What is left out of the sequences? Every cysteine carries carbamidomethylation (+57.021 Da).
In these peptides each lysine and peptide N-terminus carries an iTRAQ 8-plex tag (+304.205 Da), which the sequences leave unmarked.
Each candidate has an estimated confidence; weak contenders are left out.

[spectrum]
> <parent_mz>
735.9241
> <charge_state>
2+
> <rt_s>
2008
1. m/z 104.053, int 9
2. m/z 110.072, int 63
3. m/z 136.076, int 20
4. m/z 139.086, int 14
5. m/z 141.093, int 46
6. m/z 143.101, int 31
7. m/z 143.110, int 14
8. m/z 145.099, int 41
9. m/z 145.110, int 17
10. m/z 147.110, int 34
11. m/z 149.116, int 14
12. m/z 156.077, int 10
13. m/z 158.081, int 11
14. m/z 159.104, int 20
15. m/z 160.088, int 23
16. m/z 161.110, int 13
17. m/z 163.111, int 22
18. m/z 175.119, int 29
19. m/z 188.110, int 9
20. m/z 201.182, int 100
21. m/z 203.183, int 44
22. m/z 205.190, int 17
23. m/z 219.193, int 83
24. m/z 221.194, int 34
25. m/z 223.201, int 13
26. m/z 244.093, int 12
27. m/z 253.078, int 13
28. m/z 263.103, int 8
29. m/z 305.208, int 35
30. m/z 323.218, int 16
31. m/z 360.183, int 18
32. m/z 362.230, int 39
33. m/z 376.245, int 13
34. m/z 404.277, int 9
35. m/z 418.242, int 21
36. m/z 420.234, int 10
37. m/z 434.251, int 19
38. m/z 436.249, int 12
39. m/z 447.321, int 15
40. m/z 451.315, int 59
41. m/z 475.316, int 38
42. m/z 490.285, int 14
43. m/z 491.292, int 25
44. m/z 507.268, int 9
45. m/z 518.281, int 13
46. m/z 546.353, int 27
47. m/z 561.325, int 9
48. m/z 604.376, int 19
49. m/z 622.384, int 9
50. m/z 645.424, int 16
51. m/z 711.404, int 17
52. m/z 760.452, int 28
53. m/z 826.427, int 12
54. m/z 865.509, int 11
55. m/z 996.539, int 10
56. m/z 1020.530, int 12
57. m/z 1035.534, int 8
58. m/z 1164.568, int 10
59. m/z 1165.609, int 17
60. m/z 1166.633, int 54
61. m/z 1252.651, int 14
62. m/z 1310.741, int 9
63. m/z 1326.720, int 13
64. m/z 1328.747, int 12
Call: GLAVDMEK (confident)
Theoretical neutral mass: 1469.8373 Da; Mass error: -2.5 ppm; Share of listed intensity explained: 20%; Bonds covered: 6 of 7; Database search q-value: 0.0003; Taxon: Penaeus vannamei; Precursor neutral mass: 1469.834 Da; Order not fixed by the main ion series: M6-E7
Annotation: [(104.05, "immonium M"), (362.23, "b1"), (447.32, "a2"), (451.32, "y1"), (475.32, "b2"), (546.35, "b3"), (645.42, "b4"), (711.40, "y3"), (760.45, "b5"), (826.43, "y4"), (996.54, "y6"), (1020.53, "b7")]

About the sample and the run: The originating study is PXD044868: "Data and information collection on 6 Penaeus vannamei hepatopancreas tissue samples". Source species: Penaeus vannamei. Peptides were generated by digestion with trypsin. Data acquired on Q Exactive HF.